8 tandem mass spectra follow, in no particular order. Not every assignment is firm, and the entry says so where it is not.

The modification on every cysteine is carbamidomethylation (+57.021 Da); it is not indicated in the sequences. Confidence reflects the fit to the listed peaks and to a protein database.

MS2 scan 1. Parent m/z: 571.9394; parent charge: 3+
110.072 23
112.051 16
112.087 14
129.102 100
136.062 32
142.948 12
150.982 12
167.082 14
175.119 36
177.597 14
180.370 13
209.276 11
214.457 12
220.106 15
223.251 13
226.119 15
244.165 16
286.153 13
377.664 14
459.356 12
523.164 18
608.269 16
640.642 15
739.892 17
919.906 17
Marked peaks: no assignments
Top hit: no peptide assigned

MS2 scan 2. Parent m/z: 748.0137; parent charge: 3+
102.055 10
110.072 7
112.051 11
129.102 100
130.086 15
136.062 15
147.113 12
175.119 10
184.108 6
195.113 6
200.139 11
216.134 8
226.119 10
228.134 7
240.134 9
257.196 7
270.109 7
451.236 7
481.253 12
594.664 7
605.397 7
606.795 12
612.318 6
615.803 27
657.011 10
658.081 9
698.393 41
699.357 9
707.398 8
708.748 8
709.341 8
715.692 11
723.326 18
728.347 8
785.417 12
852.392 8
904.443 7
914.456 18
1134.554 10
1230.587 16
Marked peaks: no assignments
Top hit: no reliable match

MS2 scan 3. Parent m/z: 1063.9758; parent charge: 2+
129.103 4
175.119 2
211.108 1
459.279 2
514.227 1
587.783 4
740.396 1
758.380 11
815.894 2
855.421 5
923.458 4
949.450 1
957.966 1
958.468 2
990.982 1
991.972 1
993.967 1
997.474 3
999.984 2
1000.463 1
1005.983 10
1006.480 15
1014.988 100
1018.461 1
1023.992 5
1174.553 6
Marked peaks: no assignments
Top hit: not identified

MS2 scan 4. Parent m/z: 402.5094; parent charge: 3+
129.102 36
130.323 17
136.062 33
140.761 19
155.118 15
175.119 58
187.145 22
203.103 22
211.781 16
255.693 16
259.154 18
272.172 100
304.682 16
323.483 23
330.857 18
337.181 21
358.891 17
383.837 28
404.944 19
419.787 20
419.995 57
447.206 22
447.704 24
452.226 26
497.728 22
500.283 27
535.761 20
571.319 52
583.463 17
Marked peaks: no assignments
Top hit: not identified

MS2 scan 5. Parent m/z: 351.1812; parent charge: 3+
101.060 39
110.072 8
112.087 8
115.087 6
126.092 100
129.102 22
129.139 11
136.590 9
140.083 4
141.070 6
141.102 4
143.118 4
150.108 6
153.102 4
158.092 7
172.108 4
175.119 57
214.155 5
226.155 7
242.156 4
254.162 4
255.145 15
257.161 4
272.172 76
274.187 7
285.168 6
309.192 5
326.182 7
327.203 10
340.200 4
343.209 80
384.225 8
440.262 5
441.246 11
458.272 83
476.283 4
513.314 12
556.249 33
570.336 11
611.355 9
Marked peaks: no assignments
Top hit: unknown

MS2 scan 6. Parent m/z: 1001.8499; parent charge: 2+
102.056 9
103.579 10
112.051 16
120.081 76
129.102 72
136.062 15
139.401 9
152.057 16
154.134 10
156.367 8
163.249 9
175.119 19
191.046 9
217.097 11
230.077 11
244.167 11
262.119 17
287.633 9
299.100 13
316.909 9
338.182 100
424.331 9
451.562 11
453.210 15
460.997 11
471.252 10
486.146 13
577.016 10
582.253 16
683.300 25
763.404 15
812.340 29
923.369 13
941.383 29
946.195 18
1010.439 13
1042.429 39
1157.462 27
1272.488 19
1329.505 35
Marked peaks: no assignments
Top hit: unidentified

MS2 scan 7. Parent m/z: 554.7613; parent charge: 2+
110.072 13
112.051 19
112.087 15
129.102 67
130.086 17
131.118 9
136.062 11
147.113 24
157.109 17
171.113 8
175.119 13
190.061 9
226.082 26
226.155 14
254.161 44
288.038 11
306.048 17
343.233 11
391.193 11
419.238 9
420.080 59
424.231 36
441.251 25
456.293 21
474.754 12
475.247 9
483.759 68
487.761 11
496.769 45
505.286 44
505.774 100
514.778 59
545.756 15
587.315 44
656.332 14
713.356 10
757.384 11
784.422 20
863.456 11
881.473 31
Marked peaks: no assignments
Top hit: no reliable match

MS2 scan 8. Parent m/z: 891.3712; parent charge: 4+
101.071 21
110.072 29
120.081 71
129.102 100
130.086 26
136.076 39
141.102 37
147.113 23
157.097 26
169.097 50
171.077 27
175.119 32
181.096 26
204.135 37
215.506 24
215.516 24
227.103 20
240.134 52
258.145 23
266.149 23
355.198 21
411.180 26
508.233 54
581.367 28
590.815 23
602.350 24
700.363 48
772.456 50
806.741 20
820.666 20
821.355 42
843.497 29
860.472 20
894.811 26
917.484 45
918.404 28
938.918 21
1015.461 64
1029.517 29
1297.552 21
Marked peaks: no assignments
Top hit: unknown

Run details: Sample organism: Homo sapiens. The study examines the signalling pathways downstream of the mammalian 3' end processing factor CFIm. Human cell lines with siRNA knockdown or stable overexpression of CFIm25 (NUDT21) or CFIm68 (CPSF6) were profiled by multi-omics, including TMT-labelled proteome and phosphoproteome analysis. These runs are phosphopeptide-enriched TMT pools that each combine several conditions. The experiment used Q Exactive HF as its mass spectrometer.